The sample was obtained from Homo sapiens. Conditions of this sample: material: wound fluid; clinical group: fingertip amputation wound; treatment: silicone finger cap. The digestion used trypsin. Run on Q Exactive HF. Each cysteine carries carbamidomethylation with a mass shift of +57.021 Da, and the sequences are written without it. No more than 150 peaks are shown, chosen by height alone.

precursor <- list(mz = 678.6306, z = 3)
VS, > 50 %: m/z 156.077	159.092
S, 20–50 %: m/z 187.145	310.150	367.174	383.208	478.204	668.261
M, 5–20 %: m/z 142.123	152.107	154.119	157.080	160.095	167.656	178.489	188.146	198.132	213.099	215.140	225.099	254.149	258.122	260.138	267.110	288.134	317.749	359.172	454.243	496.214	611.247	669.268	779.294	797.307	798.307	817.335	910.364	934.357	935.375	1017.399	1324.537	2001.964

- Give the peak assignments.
  m/z 156.077: y1
m/z 157.080: y1 M+1
m/z 159.092: Imm-W
m/z 160.095: Imm-W M+1
m/z 187.145: a2
m/z 188.146: a2 M+1
m/z 213.099: y2
m/z 215.140: b2
m/z 225.099: internal SH
m/z 258.122: internal WA
m/z 260.138: internal TW-CO
m/z 267.110: internal HE
m/z 288.134: internal TW
m/z 310.150: y3
m/z 359.172: internal TWA
m/z 367.174: y4
m/z 383.208: b3-H2O
m/z 454.243: b4-H2O
m/z 478.204: y5-H2O
m/z 496.214: y5
m/z 611.247: y6
m/z 668.261: y7
m/z 669.268: y7 M+1
m/z 779.294: y8-H2O
m/z 797.307: y8
m/z 798.307: y8 M+1
m/z 817.335: y15(2+)
m/z 910.364: y16(2+)
m/z 934.357: y9
m/z 1017.399: y10-CH4SO

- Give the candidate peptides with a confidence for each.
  {"LTWASHEKM(ox)HEGDEGPGH": "90%", "LTWASH(ox)EKMHEGDEGPGH": "10%"}
Same sequence; the site is what is uncertain.

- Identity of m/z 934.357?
  Ion: y9. m/z: 934.357. Corresponds to the last 9 residues (HEGDEGPGH), charge 1+.